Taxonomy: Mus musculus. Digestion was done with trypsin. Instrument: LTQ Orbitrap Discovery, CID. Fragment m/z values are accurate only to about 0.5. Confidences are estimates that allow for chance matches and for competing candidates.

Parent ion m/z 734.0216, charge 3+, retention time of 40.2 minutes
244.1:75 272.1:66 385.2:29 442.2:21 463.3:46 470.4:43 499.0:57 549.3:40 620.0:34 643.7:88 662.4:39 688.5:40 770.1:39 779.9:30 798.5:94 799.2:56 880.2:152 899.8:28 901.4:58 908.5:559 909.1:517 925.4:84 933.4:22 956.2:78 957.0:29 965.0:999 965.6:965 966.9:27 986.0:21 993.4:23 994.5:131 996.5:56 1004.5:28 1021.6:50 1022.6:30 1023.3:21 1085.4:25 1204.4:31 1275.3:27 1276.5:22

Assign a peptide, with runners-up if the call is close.
(cam)-TLLGYGYHLEAPDQDHASR
Match probability: 85%

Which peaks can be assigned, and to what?
y4+ = 470.4, y8+ = 925.4, y8++ = 463.3, y9+ +A = 996.5, y9++ = 499.0, y11++ +LE = 620.0, y12++ +H = 688.5, y13++ +Y = 770.1, y14++ +G = 798.5, y15++ +Y = 880.2, y16++ +G = 908.5, y17++ +L = 965.0, y17+++ = 643.7, y18++ +L = 1021.6, b2+ +(cam)-TL = 272.1, b3+ +L = 385.2, b4+ +G = 442.2, b6+ +YG = 662.4, b18-H2O++ = 1004.5

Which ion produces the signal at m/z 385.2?
Peak m/z 385.2 -> b3+: the first 3 residues (TLL), charge 1+.

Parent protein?
Ryanodine receptor 2 (Ryr2, E9Q401), residues 1056 to 1074.

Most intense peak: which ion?
It is y17++ at m/z 965.0: the last 17 residues (LGYGYHLEAPDQDHASR), charge 2+.

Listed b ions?
b2, b3, b4 and b6.